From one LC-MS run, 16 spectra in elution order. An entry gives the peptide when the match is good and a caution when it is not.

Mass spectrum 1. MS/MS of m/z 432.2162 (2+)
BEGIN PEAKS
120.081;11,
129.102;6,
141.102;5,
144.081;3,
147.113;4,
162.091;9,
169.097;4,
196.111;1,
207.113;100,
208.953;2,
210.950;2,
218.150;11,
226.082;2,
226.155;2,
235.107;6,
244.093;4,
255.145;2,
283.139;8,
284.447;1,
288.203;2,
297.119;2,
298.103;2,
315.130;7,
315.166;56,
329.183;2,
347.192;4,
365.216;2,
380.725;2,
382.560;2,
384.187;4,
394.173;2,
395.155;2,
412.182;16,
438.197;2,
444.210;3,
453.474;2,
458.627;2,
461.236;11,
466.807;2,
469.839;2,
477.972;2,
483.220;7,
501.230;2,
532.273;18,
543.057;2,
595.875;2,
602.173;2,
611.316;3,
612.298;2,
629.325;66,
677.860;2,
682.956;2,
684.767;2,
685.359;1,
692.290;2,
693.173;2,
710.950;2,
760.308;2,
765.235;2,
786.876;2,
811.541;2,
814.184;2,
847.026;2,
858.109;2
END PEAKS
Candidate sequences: {"SFPANEAK": "almost certain, 99%"}
PTMs: none
Monoisotopic mass: 862.4185 Da
Precursor mass error: -0.7 ppm
Explained intensity: 82%
Bond coverage: 6 of 7
Precursor neutral mass: 862.418 Da
Explained peaks: [(120.081, "imm F"), (129.102, "y1-H2O"), (141.102, "internal-PA-CO"), (147.113, "y1"), (169.097, "internal-PA"), (207.113, "a2"), (218.150, "y2"), (226.082, "internal-NE-H2O"), (235.107, "b2"), (244.093, "internal-NE"), (283.139, "internal-PAN"), (297.119, "internal-ANE-H2O"), (315.130, "internal-ANE"), (315.166, "y6^2"), (329.183, "y3-H2O"), (347.192, "y3"), (412.182, "internal-PANE"), (444.210, "y4-NH3"), (461.236, "y4"), (483.220, "internal-PANEA"), (532.273, "y5"), (611.316, "y6-H2O"), (612.298, "y6-NH3"), (629.325, "y6")]

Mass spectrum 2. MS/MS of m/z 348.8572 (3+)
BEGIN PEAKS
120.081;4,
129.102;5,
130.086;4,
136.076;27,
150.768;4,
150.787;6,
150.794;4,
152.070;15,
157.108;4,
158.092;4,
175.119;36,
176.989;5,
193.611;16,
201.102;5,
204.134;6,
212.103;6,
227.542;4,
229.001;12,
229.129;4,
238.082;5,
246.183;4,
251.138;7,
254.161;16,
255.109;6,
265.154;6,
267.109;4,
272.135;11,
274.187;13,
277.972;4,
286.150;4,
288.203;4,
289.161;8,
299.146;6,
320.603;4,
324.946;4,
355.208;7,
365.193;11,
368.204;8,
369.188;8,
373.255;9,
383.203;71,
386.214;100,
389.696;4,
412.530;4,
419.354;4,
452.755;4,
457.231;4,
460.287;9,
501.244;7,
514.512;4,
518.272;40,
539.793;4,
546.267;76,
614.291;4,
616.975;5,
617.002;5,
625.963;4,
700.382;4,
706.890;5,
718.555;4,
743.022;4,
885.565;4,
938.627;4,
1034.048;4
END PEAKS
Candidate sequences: {"RPEYIPNR": "almost certain, 99%"}
PTMs: none
Monoisotopic mass: 1043.5512 Da
Precursor mass error: -1.4 ppm
Explained intensity: 64%
Bond coverage: 6 of 7
Protein: 2-isopropylmalate synthase (CHLRE_06g258733v5, A0A2K3DMI3)
Protein's organism: Chlamydomonas reinhardtii
Precursor neutral mass: 1043.550 Da
Explained peaks: [(136.076, "imm Y"), (157.108, "y1-H2O"), (158.092, "y1-NH3"), (175.119, "y1"), (193.611, "y3^2"), (212.103, "internal-PN"), (254.161, "b2"), (272.135, "y2-NH3"), (289.161, "y2"), (355.208, "a3"), (365.193, "b3-H2O"), (368.204, "y3-H2O"), (369.188, "y3-NH3"), (383.203, "b3"), (386.214, "y3"), (518.272, "a4"), (546.267, "b4")]

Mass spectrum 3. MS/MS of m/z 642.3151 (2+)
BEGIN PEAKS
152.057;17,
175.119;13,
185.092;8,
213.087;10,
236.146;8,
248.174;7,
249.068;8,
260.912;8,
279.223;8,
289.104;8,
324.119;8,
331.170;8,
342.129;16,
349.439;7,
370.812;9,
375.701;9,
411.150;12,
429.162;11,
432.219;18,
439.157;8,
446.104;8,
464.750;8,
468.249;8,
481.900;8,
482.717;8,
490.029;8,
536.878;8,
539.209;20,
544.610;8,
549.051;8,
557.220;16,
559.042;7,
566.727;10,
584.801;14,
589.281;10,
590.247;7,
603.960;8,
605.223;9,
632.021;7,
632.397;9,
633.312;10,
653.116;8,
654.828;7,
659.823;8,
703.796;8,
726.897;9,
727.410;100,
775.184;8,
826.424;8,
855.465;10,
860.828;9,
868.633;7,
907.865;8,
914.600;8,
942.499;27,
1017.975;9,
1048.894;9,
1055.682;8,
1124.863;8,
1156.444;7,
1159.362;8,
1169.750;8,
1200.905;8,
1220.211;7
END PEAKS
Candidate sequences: {"DPESQPVVGAER": "almost certain, 99%"}
PTMs: none
Monoisotopic mass: 1282.6153 Da
Precursor mass error: +0.2 ppm
Explained intensity: 42%
Bond coverage: 7 of 11
Protein: F5/8 type C domain-containing protein (CHLRE_11g467632v5, A0A2K3D7I5)
Protein's organism: Chlamydomonas reinhardtii
Precursor neutral mass: 1282.616 Da
Explained peaks: [(175.119, "y1"), (185.092, "a2"), (213.087, "b2"), (324.119, "b3-H2O"), (342.129, "b3"), (411.150, "b4-H2O"), (429.162, "b4"), (432.219, "y4"), (539.209, "b5-H2O"), (557.220, "b5"), (584.801, "y11^2"), (633.312, "p-H2O^2"), (727.410, "y7"), (855.465, "y8"), (942.499, "y9")]

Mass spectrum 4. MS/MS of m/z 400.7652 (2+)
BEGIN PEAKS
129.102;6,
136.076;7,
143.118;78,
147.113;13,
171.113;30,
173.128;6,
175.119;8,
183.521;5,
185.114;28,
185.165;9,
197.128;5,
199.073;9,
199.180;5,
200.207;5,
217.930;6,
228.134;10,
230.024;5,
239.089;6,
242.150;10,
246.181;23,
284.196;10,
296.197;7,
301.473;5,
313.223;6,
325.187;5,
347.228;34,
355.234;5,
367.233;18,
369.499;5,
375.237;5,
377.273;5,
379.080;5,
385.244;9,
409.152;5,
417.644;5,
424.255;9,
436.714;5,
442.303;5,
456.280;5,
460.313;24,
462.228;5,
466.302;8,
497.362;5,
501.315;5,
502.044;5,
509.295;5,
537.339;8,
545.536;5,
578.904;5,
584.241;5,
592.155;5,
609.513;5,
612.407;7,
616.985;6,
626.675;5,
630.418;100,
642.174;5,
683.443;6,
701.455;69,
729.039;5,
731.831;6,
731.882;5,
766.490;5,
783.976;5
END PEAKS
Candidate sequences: {"VAGILTVK": "almost certain, 99%"}
PTMs: none
Monoisotopic mass: 799.5167 Da
Precursor mass error: -1.1 ppm
Explained intensity: 61%
Bond coverage: 7 of 7
Protein: Aconitate hydratase, mitochondrial (CHLRE_01g042750v5, A0A2K3E7I5)
Protein's organism: Chlamydomonas reinhardtii
Precursor neutral mass: 799.516 Da
Explained peaks: [(129.102, "y1-H2O"), (143.118, "a2"), (147.113, "y1"), (171.113, "b2"), (228.134, "b3"), (242.150, "internal-AGI"), (246.181, "y2"), (284.196, "internal-GIL"), (347.228, "y3"), (355.234, "internal-AGIL"), (385.244, "internal-GILT"), (442.303, "y4-H2O"), (460.313, "y4"), (537.339, "b6-H2O"), (612.407, "y6-H2O"), (630.418, "y6"), (683.443, "y7-H2O"), (701.455, "y7")]

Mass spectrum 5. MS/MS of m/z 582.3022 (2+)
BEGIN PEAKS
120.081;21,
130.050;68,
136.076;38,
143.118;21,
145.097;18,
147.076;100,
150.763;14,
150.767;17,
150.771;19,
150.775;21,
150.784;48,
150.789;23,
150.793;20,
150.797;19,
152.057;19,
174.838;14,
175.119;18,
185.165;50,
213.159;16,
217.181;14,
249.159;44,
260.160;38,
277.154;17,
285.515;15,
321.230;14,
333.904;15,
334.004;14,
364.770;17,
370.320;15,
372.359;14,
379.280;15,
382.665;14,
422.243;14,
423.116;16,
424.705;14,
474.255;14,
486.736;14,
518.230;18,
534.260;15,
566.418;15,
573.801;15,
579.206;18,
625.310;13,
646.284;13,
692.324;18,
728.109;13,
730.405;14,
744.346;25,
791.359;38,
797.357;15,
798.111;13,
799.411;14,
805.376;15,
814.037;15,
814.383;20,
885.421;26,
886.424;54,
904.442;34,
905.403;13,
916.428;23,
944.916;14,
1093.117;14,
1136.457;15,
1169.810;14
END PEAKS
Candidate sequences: {"VISSM[Oxidation]QELLQ": "almost certain, 99%"}
PTMs: oxidation on M5
Monoisotopic mass: 1162.5904 Da
Precursor mass error: -0.5 ppm
Explained intensity: 27%
Bond coverage: 5 of 9
Protein: Probable bifunctional methylthioribulose-1-phosphate dehydratase/enolase-phosphatase E1 (CHLRE_01g016528v5, A0A2K3E5R9)
Protein's organism: Chlamydomonas reinhardtii
Precursor neutral mass: 1162.590 Da
Explained peaks: [(130.050, "y1-NH3"), (147.076, "y1"), (185.165, "a2"), (213.159, "b2"), (260.160, "y2"), (518.230, "internal-M[Oxidation]QEL"), (534.260, "b5"), (791.359, "b7"), (904.442, "b8")]

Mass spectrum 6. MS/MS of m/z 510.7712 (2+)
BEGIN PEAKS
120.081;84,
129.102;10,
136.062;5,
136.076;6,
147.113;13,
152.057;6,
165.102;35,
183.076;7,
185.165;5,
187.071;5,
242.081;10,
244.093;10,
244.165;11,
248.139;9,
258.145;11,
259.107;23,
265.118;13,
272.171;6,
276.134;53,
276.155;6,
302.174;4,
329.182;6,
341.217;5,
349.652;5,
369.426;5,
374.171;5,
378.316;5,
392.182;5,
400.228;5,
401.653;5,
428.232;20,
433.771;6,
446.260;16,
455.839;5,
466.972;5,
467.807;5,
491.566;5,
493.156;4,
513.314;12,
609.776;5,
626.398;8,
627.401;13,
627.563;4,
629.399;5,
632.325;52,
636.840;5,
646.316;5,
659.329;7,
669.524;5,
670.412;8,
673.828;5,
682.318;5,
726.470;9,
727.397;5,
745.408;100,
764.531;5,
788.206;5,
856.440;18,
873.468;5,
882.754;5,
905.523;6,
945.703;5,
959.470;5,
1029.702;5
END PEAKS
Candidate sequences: {"FQLGEGLEK": "almost certain, 99%"}
PTMs: none
Monoisotopic mass: 1019.5288 Da
Precursor mass error: -0.9 ppm
Explained intensity: 58%
Bond coverage: 6 of 8
Precursor neutral mass: 1019.528 Da
Explained peaks: [(120.081, "imm F"), (129.102, "y1-H2O"), (147.113, "y1"), (187.071, "internal-GE"), (244.093, "internal-GEG"), (248.139, "a2"), (258.145, "y2-H2O"), (259.107, "b2-NH3"), (276.134, "b2"), (276.155, "y2"), (428.232, "b4-H2O"), (446.260, "y4"), (632.325, "y6"), (727.397, "y7-H2O"), (745.408, "y7"), (856.440, "y8-NH3"), (873.468, "y8")]

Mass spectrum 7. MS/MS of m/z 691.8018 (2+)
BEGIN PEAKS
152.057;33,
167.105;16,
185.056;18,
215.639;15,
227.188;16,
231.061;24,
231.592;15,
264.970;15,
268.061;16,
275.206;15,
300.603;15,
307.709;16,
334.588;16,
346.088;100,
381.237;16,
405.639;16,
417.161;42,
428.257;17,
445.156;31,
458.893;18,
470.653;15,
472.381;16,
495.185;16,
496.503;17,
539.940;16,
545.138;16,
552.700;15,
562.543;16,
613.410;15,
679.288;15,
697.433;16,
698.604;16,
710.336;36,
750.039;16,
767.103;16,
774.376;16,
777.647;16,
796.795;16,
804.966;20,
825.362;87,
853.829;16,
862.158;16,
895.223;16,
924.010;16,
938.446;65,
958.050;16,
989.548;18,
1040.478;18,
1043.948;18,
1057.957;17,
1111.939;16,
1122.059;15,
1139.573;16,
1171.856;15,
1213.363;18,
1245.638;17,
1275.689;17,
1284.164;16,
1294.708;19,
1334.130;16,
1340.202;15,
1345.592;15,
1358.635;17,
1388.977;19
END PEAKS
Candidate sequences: {"DDDVIDAEFTDK": "highly likely, 90%"}
PTMs: none
Monoisotopic mass: 1381.5885 Da
Precursor mass error: +0.4 ppm
Explained intensity: 29%
Bond coverage: 5 of 11
Precursor neutral mass: 1381.589 Da
Explained peaks: [(231.061, "b2"), (346.088, "b3"), (417.161, "a4"), (445.156, "b4"), (710.336, "y6"), (825.362, "y7"), (938.446, "y8")]

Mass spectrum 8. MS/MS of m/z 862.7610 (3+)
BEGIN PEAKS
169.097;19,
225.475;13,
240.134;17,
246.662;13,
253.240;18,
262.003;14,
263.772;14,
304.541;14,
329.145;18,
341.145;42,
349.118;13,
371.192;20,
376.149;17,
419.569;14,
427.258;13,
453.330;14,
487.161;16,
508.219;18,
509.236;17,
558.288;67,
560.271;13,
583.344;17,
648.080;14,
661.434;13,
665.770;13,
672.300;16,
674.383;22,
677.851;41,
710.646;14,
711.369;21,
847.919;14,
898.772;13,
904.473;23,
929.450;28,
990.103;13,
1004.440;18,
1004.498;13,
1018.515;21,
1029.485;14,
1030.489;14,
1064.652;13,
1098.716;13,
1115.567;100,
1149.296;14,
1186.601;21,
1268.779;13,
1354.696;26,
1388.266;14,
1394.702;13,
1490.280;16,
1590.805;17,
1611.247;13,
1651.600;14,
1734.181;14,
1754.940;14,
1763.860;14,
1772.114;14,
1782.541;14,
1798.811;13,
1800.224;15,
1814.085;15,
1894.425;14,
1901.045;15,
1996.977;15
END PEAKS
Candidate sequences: {"IADAASTVYPDQPAAPNETASEIVR": "highly likely, 90%"}
PTMs: none
Monoisotopic mass: 2585.2609 Da
Precursor mass error: +0.1 ppm
Explained intensity: 43%
Bond coverage: 9 of 24
Protein: Uncharacterized protein (CHLRE_16g688302v5, A8JAH7)
Protein's organism: Chlamydomonas reinhardtii
Precursor neutral mass: 2585.261 Da
Explained peaks: [(240.134, "internal-PAA"), (329.145, "internal-ADAA"), (341.145, "internal-PDQ"), (371.192, "b4"), (376.149, "internal-YPD"), (509.236, "internal-PDQPA"), (558.288, "y10^2"), (674.383, "y6"), (677.851, "y13^2"), (711.369, "b8-H2O"), (847.919, "y16^2"), (904.473, "y8"), (929.450, "y17^2"), (1018.515, "y9"), (1115.567, "y10"), (1186.601, "y11"), (1354.696, "y13")]

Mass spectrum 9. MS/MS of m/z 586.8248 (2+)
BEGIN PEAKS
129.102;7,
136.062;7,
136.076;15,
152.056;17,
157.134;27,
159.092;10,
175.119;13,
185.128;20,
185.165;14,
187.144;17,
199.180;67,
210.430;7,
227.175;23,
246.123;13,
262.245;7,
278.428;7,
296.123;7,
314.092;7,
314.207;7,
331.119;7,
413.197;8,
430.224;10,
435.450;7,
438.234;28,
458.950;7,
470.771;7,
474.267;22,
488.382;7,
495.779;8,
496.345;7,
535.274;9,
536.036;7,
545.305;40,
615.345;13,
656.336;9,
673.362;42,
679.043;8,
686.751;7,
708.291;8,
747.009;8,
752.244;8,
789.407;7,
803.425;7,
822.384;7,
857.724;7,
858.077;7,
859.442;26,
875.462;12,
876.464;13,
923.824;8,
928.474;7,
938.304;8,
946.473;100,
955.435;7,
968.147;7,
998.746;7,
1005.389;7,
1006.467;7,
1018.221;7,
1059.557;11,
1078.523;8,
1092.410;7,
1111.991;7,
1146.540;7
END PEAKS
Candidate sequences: {"LLSWQAAVER": "almost certain, 99%"}
PTMs: none
Monoisotopic mass: 1171.6350 Da
Precursor mass error: +0.1 ppm
Explained intensity: 44%
Bond coverage: 7 of 9
Protein: RNA-polymerase II-associated protein 3-like C-terminal domain-containing protein (CHLRE_12g556100v5, A0A2K3D5T6)
Protein's organism: Chlamydomonas reinhardtii
Precursor neutral mass: 1171.635 Da
Explained peaks: [(159.092, "imm W"), (175.119, "y1"), (199.180, "a2"), (227.175, "b2"), (314.207, "b3"), (430.224, "y7^2"), (474.267, "y4"), (545.305, "y5"), (656.336, "y6-NH3"), (673.362, "y6"), (859.442, "y7"), (946.473, "y8"), (1059.557, "y9")]

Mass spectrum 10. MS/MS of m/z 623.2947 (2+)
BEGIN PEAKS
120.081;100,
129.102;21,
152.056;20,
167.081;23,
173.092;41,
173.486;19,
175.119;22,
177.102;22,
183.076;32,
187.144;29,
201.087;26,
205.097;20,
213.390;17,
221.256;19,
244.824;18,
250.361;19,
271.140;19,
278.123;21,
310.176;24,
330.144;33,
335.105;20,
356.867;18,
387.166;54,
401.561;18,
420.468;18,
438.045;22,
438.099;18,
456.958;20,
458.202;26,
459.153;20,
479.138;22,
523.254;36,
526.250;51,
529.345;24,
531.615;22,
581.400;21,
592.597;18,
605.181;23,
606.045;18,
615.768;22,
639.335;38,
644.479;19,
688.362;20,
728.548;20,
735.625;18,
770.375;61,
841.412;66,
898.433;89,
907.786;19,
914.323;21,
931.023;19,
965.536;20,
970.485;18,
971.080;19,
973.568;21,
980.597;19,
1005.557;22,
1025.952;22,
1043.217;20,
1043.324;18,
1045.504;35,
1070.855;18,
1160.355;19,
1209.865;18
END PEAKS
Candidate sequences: {"EAFGAMLSEYK": "almost certain, 99%"}
PTMs: none
Monoisotopic mass: 1244.5747 Da
Precursor mass error: +0.1 ppm
Explained intensity: 46%
Bond coverage: 7 of 10
Protein: Protein translocase subunit SecA (CHLRE_12g517900v5, A0A2K3D3X9)
Protein's organism: Chlamydomonas reinhardtii
Precursor neutral mass: 1244.575 Da
Explained peaks: [(120.081, "imm F"), (129.102, "y1-H2O"), (173.092, "a2"), (177.102, "internal-FG-CO"), (183.076, "b2-H2O"), (201.087, "b2"), (205.097, "internal-FG"), (310.176, "y2"), (330.144, "b3-H2O"), (387.166, "b4-H2O"), (458.202, "b5-H2O"), (523.254, "y9^2"), (526.250, "y4"), (639.335, "y5"), (770.375, "y6"), (841.412, "y7"), (898.433, "y8"), (1045.504, "y9")]

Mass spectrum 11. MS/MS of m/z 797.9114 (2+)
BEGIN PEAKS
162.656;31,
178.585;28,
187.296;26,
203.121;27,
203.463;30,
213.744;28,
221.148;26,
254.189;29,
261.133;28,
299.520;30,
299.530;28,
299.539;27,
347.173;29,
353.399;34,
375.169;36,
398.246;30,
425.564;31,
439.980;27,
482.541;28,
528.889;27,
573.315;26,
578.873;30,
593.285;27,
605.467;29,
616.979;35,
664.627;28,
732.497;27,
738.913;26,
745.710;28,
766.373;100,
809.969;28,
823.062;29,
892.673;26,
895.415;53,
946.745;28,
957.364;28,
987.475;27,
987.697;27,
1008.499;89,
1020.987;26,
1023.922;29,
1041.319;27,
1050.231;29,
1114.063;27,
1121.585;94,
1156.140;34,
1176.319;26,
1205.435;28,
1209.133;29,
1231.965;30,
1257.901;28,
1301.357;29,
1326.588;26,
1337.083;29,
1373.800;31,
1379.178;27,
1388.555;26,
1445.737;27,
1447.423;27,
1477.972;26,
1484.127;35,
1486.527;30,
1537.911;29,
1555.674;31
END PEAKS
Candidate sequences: {"VMSGVILEGADFTGAK": "highly likely, 90%"}
PTMs: none
Monoisotopic mass: 1593.8072 Da
Precursor mass error: +0.6 ppm
Explained intensity: 21%
Bond coverage: 5 of 15
Protein: Uncharacterized protein (CHLRE_16g655150v5, A0A2K3CT48)
Protein's organism: Chlamydomonas reinhardtii
Precursor neutral mass: 1593.808 Da
Explained peaks: [(203.121, "a2"), (347.173, "a4"), (375.169, "b4"), (766.373, "y8"), (895.415, "y9"), (1008.499, "y10"), (1121.585, "y11")]

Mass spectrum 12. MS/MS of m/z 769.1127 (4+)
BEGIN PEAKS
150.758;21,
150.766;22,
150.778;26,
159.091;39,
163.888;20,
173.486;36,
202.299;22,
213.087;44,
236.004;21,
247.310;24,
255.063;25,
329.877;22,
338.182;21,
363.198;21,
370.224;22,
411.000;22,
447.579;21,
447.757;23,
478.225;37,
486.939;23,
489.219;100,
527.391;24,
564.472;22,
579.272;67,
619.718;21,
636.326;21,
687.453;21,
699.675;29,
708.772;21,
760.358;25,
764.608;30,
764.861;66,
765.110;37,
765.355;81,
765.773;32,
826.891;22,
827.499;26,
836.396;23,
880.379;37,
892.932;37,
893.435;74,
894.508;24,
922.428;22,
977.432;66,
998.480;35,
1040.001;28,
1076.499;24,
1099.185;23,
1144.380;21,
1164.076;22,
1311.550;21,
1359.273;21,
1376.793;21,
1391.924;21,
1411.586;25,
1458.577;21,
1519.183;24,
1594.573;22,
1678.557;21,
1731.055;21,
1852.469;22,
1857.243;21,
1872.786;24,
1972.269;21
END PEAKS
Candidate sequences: {"TTFVNDKDIQWHGELPNTPDWTDTSR": "highly likely, 90%"}
PTMs: none
Monoisotopic mass: 3072.4213 Da
Precursor mass error: +0.1 ppm
Explained intensity: 43%
Bond coverage: 9 of 25
Precursor neutral mass: 3072.422 Da
Explained peaks: [(159.091, "imm W"), (363.198, "y3"), (478.225, "y4"), (489.219, "y8^2"), (579.272, "y5"), (699.675, "b18^3"), (764.608, "p-H2O^4"), (764.861, "p-NH3^4"), (765.110, "p-NH3^4 isotope"), (765.355, "y6"), (836.396, "b14^2"), (880.379, "y7"), (892.932, "b15^2"), (893.435, "b15^2 isotope"), (977.432, "y8"), (998.480, "b17^2"), (1040.001, "b18-H2O^2")]

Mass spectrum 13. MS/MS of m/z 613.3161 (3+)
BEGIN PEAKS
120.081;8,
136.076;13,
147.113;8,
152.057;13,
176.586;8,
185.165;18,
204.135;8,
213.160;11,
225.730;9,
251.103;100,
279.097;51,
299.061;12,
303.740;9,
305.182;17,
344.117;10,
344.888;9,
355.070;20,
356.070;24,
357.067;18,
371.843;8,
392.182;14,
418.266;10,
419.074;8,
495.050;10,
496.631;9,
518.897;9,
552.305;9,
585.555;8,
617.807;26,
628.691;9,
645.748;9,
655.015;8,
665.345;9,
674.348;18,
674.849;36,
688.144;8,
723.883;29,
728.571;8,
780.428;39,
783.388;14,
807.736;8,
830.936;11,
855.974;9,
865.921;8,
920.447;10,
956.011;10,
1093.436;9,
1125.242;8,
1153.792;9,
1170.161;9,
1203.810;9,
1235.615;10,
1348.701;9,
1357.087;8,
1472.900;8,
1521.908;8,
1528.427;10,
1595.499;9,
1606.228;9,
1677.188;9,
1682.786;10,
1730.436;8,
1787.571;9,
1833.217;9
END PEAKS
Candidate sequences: {"DYLVISNLHSYDITGK": "almost certain, 99%"}
PTMs: none
Monoisotopic mass: 1836.9258 Da
Precursor mass error: +0.4 ppm
Explained intensity: 45%
Bond coverage: 10 of 15
Protein: Uncharacterized protein (CHLRE_15g640850v5, A0A2K3CWE8)
Protein's organism: Chlamydomonas reinhardtii
Precursor neutral mass: 1836.926 Da
Explained peaks: [(136.076, "imm Y"), (147.113, "y1"), (185.165, "internal-LV-CO"), (204.135, "y2"), (213.160, "internal-LV"), (251.103, "a2"), (279.097, "b2"), (305.182, "y3"), (392.182, "b3"), (418.266, "y4"), (617.807, "y11^2"), (665.345, "y12-H2O^2"), (674.348, "y12^2"), (723.883, "y13^2"), (780.428, "y14^2"), (783.388, "y7"), (920.447, "y8")]

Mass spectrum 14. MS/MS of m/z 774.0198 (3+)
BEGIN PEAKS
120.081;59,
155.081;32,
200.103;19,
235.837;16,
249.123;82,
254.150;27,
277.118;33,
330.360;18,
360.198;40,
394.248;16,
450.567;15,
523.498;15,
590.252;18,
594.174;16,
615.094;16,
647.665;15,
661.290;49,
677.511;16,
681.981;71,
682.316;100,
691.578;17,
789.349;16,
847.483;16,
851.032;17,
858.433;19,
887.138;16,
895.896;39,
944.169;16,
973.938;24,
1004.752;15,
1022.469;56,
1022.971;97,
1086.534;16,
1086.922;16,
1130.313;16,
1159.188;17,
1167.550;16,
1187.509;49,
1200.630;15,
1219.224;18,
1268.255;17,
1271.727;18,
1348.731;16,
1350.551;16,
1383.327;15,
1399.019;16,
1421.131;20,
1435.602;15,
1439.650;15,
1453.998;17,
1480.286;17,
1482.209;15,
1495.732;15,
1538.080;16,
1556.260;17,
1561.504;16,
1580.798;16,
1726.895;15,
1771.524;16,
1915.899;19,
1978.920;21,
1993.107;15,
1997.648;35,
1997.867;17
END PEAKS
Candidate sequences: {"FEPGVFTAHFPDWQADDAGGR": "highly likely, 90%"}
PTMs: none
Monoisotopic mass: 2319.0345 Da
Precursor mass error: +1.3 ppm
Explained intensity: 47%
Bond coverage: 8 of 20
Protein: Gelsolin-like domain-containing protein (CHLRE_12g555550v5, A0A2K3D5U6)
Protein's organism: Chlamydomonas reinhardtii
Precursor neutral mass: 2319.038 Da
Explained peaks: [(120.081, "imm F"), (249.123, "a2"), (254.150, "internal-PGV"), (277.118, "b2"), (360.198, "y4"), (590.252, "y6"), (661.290, "y7"), (681.981, "y19^3"), (682.316, "y19^3 isotope"), (789.349, "y8"), (895.896, "y16^2"), (973.938, "y18^2"), (1022.469, "y19^2"), (1022.971, "y19^2 isotope"), (1187.509, "y11")]

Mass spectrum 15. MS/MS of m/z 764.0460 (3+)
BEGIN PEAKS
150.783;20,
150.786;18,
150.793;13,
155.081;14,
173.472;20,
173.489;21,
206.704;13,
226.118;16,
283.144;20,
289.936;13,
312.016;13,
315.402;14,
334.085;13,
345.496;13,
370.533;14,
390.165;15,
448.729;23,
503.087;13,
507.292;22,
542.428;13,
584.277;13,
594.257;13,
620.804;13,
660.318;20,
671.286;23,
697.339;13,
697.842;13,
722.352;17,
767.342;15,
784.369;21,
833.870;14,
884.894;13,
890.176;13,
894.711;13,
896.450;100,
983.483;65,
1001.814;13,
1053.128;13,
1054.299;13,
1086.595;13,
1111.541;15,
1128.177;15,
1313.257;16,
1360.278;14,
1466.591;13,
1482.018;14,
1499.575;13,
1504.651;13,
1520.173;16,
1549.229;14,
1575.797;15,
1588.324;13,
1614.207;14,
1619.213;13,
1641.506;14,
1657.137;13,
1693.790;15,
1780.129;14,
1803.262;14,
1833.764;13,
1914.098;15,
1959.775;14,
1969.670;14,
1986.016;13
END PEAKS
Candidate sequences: {"YFNVM[Oxidation]ILGPQQSPYEGGVFK": "highly likely, 90%"}
PTMs: oxidation on M5
Monoisotopic mass: 2289.1140 Da
Precursor mass error: +1.0 ppm
Explained intensity: 34%
Bond coverage: 7 of 19
Protein: Uncharacterized protein (CHLRE_01g026600v5, A8HQ77)
Protein's organism: Chlamydomonas reinhardtii
Precursor neutral mass: 2289.116 Da
Explained peaks: [(283.144, "a2"), (390.165, "internal-PYE"), (448.729, "y8^2"), (507.292, "y5"), (660.318, "y12-NH3^2"), (671.286, "b5"), (697.339, "y13^2"), (697.842, "y13^2 isotope"), (767.342, "b6-NH3"), (784.369, "b6"), (896.450, "y8"), (983.483, "y9"), (1111.541, "y10")]

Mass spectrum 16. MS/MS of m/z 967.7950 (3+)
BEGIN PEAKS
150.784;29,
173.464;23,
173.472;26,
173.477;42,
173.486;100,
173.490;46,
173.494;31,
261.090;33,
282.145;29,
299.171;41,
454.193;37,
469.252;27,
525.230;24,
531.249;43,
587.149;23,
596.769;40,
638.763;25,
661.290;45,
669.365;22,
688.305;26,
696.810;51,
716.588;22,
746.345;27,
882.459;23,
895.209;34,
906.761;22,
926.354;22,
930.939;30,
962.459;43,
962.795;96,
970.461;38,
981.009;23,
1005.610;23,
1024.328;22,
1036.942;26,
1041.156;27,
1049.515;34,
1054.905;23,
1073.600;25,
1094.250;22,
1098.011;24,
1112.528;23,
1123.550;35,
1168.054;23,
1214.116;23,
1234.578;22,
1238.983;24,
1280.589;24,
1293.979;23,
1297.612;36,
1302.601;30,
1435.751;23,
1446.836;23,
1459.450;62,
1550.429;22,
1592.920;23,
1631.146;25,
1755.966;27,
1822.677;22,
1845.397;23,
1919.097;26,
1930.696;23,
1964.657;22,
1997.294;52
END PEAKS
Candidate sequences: {"QGLGDADFSAVMEAVLGQAAAEATEAHNK": "about even, 60%", "anything else": "about even, 40%"}
Precursor neutral mass: 2900.363 Da
Explained peaks: [(282.145, "b3-NH3"), (299.171, "b3"), (454.193, "b5-NH3"), (469.252, "y4"), (525.230, "b6-NH3"), (970.461, "y9"), (1049.515, "y21^2"), (1112.528, "y11"), (1280.589, "y13-NH3"), (1297.612, "y13")]

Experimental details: The sample derives from Chlamydomonas reinhardtii. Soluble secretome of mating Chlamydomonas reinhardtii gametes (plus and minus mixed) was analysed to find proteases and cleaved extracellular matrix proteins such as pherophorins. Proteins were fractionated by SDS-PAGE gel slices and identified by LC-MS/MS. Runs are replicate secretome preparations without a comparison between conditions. Experimental condition: material: soluble secretome of mating gametes; extract: SDS-PAGE gel slice, tryptic digest. Proteins were digested with trypsin. Instrument = Orbitrap Fusion.